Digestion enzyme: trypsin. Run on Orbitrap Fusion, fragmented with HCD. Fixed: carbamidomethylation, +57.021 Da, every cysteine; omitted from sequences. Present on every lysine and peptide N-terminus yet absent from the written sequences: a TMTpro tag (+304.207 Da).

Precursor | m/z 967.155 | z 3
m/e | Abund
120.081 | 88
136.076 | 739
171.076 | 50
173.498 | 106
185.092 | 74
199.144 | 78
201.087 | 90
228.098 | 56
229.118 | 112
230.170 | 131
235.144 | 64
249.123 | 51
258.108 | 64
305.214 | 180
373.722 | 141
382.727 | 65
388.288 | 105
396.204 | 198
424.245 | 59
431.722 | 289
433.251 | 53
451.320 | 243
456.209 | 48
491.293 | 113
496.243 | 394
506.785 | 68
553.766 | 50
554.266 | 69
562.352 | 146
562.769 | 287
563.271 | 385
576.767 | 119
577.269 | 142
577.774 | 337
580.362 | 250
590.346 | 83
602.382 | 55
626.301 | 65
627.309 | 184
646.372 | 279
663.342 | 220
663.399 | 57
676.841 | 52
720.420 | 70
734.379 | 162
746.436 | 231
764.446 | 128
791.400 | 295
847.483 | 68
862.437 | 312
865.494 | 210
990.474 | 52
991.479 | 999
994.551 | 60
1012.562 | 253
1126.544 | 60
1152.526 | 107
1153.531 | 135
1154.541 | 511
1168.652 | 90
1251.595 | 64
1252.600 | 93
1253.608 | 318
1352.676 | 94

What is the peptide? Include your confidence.
WGDAGAEYVVESTGIFTTMEK
Reliability: very strong

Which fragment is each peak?
imm(F): 120.081
imm(Y): 136.076
int(VV): 199.144
int(AE): 201.087
int(VE): 229.118
int(FT): 249.123
int(GAE): 258.108
intact tag: 305.214
y1: 451.320
b1: 491.293
y2-18: 562.352
y2: 580.362
b3: 663.342
b4: 734.379
b5: 791.400
b6: 862.437
b7: 991.479
a8: 1126.544
b8: 1154.541
b9: 1253.608
b10: 1352.676

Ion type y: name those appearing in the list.
y1 and y2.